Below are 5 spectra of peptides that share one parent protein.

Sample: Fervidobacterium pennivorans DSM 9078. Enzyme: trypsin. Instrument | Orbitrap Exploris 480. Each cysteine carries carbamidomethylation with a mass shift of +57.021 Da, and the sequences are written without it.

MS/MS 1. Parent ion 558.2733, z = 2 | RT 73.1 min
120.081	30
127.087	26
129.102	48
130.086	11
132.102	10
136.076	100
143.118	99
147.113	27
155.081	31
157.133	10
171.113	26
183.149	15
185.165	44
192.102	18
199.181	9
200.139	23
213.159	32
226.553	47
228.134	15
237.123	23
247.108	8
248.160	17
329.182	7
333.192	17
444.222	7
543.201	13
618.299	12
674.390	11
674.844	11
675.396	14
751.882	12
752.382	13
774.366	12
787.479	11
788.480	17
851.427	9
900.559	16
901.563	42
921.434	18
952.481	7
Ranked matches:
1. YTEFLEWK: 0.99
Ions assigned: imm(F) = 120.081, y1-18 = 129.102, y1-17 = 130.086, imm(Y) = 136.076, y1 = 147.113, a2 = 237.123, b2-18 = 247.108, y2 = 333.192, y3-18 = 444.222, y6 = 851.427, y7 = 952.481

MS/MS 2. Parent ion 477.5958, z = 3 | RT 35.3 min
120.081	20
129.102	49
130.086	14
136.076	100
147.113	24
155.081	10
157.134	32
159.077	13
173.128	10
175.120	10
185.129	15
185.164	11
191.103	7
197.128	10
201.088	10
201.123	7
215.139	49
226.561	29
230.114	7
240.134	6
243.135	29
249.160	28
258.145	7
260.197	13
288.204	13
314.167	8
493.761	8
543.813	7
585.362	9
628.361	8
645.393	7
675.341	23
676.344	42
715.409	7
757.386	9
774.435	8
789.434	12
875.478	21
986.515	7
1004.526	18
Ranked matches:
1. LEALETEQEKLK: 0.99
Ions assigned: y1-18 = 129.102, y1-17 = 130.086, y1 = 147.113, a2 = 215.139, b2 = 243.135, y2 = 260.197, y8-18^2 = 493.761, y5-17 = 628.361, y5 = 645.393, y6 = 774.435, y7 = 875.478, y8-18 = 986.515, y8 = 1004.526

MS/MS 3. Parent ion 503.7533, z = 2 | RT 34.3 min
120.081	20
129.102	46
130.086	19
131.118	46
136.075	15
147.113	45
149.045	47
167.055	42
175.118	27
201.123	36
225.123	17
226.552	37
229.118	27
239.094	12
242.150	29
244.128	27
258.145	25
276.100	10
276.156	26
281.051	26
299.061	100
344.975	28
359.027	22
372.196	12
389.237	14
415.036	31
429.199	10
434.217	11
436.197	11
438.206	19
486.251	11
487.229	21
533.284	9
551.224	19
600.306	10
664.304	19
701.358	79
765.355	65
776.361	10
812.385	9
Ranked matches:
1. IQTLDM(+15.99)NR: 0.99
Ions assigned: y1 = 175.118, b2-17 = 225.123, b2 = 242.150, y3-64 = 372.196, y3 = 436.197, y7-18^2 = 438.206, y4-64 = 487.229, y4 = 551.224, y5-64 = 600.306, y5 = 664.304, y6-64 = 701.358, y6 = 765.355

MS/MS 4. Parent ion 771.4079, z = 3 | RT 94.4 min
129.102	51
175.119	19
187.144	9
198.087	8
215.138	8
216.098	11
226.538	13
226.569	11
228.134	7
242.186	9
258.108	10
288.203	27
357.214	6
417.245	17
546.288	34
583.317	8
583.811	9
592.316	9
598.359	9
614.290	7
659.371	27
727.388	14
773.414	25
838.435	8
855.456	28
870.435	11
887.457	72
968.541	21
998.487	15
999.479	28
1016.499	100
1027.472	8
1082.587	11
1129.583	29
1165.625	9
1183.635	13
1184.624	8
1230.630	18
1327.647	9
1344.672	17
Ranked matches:
1. IKDLQEQINTLENNLEELR: 0.98
Ions assigned: y1 = 175.119, TL-28 internal = 187.144, NT-18 internal = 198.087, TL internal = 215.138, NT internal = 216.098, IN internal = 228.134, b2 = 242.186, QE internal = 258.108, y2 = 288.203, b3 = 357.214, y3 = 417.245, y4 = 546.288, b10-18^2 = 583.317, b10-17^2 = 583.811, b10^2 = 592.316, b5 = 598.359, y5 = 659.371, y6 = 773.414, b7-17 = 838.435, b7 = 855.456, y7-17 = 870.435, y7 = 887.457, b8 = 968.541, y8-18 = 998.487, y8-17 = 999.479, y8 = 1016.499, b9 = 1082.587, y9 = 1129.583, b10-18 = 1165.625, b10 = 1183.635, y10 = 1230.630, y11-17 = 1327.647, y11 = 1344.672

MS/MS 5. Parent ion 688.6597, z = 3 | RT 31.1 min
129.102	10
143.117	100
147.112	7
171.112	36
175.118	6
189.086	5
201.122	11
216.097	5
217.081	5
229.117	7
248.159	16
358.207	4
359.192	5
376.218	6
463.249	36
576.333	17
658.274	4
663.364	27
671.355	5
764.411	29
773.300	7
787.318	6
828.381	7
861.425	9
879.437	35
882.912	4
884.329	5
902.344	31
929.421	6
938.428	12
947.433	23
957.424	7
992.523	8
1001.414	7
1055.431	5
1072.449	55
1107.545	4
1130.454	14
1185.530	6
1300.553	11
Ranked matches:
1. AVEERENEDLDTSISQTK: 0.99
Ions assigned: y1-18 = 129.102, a2 = 143.117, y1 = 147.112, b2 = 171.112, TS internal = 189.086, SI internal = 201.122, SQ internal = 216.097, DT internal = 217.081, VE internal = 229.117, y2 = 248.159, y3-18 = 358.207, y3-17 = 359.192, y3 = 376.218, y4 = 463.249, y5 = 576.333, y6 = 663.364, y7 = 764.411, b7 = 828.381, y8-18 = 861.425, y8 = 879.437, y15^2 = 882.912, y16-18^2 = 938.428, y16^2 = 947.433, b8 = 957.424, y9 = 992.523, b9-17 = 1055.431, b9 = 1072.449, y10 = 1107.545, b10 = 1185.530, b11 = 1300.553

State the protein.
Rad50/SbcC-type AAA domain-containing protein (Ferpe_1043, H9UCA7).

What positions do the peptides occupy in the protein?
IQTLDMNR (139-146), IKDLQEQINTLENNLEELR (186-204), LEALETEQEKLK (260-271), YTEFLEWK (467-474), AVEERENEDLDTSISQTK (600-617).

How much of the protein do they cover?
The covered part amounts to 65 of 819 residues (8%).